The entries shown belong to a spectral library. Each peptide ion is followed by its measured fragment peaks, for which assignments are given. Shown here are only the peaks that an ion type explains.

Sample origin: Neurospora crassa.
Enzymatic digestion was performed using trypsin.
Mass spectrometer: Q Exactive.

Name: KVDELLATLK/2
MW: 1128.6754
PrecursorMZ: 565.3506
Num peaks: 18
101.11 5 a1
102.06 6 imm E
129.10 100 y1-H2O
130.09 23 y1-NH3
147.11 35 y1
211.14 6 b2-NH3
242.18 5 y2-H2O
260.20 15 y2
344.14 5 int(VDE)
358.16 21 int(DEL)
361.24 10 y3
432.28 10 y4
457.23 11 int(VDEL)
471.25 9 int(DELL)
472.24 5 b4
545.36 5 y5
902.52 13 y8
1001.59 10 y9
Estimated confidence: 90%

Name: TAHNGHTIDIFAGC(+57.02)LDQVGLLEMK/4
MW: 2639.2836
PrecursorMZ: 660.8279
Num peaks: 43
101.07 22 imm Q
102.06 8 imm E
104.05 7 imm M
110.07 26 imm H
120.08 100 imm F
129.07 8 int(AG)
129.10 40 y1-H2O
130.09 15 y1-NH3
133.04 37 imm C(cam)
143.12 8 int(GL-CO)
147.11 27 y1
171.11 10 int(GL)
197.13 8 int(TI-H2O)
201.12 15 int(ID-CO)
215.14 10 int(TI)
218.06 8 int(GC(+57.02))
219.11 8 int(FA)
229.12 17 int(ID)
233.16 36 int(IF-CO)
243.13 15 int(LE)
244.09 13 int(DQ)
246.13 9 int(C(+57.02)L-CO)
261.16 33 int(IF)
274.12 7 int(C(+57.02)L)
276.13 9 int(FAG)
278.15 32 y2
284.20 11 int(GLL)
389.19 19 y3-H2O
407.19 13 y3
413.24 11 int(GLLE)
465.21 8 b9-H2O++
474.22 71 b9++
520.28 18 y4
530.76 50 b10++
595.29 9 b11-H2O++
604.30 36 b11++
639.82 24 b12++
668.33 15 b13++
690.39 61 y6
789.46 20 y7
900.49 12 y8-NH3
947.43 21 b9
1032.54 10 y9
Estimated confidence: 99%

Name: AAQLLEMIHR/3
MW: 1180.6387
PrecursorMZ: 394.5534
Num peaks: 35
101.07 42 imm Q
102.06 5 imm E
104.05 11 imm M
110.07 33 imm H
115.09 100 a2
143.08 41 b2
156.59 4 y2++
158.09 5 y1-NH3
175.12 78 y1
199.18 72 int(LL-CO)
200.10 30 int(AQ)
214.15 23 int(QL-CO)
215.14 15 int(LE-CO)
225.12 5 int(LE-H2O)
227.18 7 int(LL)
242.15 6 int(QL)
243.13 26 int(LE)
261.09 5 int(EM)
271.14 11 b3
278.65 6 y4++
294.17 6 y2-H2O
295.15 15 y2-NH3
312.18 56 y2
334.17 21 y5-H2O++
374.17 5 int(LEM)
384.23 4 b4
399.72 11 y6++
425.26 41 y3
447.25 17 y7-H2O++
511.78 4 y8-NH3++
556.30 61 y4
667.33 18 y5-H2O
685.35 85 y5
798.43 58 y6
911.51 15 y7
Estimated confidence: 99%

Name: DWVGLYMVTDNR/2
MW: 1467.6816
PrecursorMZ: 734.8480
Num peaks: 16
136.08 79 imm Y
159.09 36 imm W
175.12 69 y1
270.18 12 int(VGL)
272.13 15 y2-NH3
274.12 100 a2
284.10 35 b2-H2O
289.16 90 y2
302.11 93 b2
401.18 14 b3
458.20 19 b4
505.23 13 y4
604.30 24 y5
898.41 53 y7
1068.51 73 y9
1167.56 16 y10
Estimated confidence: 99%

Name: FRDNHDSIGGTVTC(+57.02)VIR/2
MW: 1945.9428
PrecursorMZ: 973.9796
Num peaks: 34
120.08 19 imm F
158.09 9 y1-NH3
175.12 65 y1
271.18 9 y2-NH3
287.15 24 b2-NH3
288.20 5 y2
304.18 12 b2
361.15 4 int(VTC(+57.02))
419.20 27 b3
533.25 9 b4
591.77 16 b11-H2O++
600.78 9 b11++
641.30 5 b12-H2O++
642.31 5 a5
648.35 11 y5
653.28 5 b5-NH3
670.30 16 b5
691.82 13 b13-H2O++
768.31 12 b6-NH3
771.84 4 b14-H2O++
785.33 100 b6
830.38 5 b15++
905.49 5 y8
962.51 35 y9
964.97 30 p-H2O++
965.47 63 p-NH3++
1075.58 11 y10
1162.62 93 y11
1277.64 25 y12
1414.71 4 y13
1528.75 11 y14
1643.75 9 y15
1744.84 5 a16
1772.81 5 b16
Estimated confidence: 99%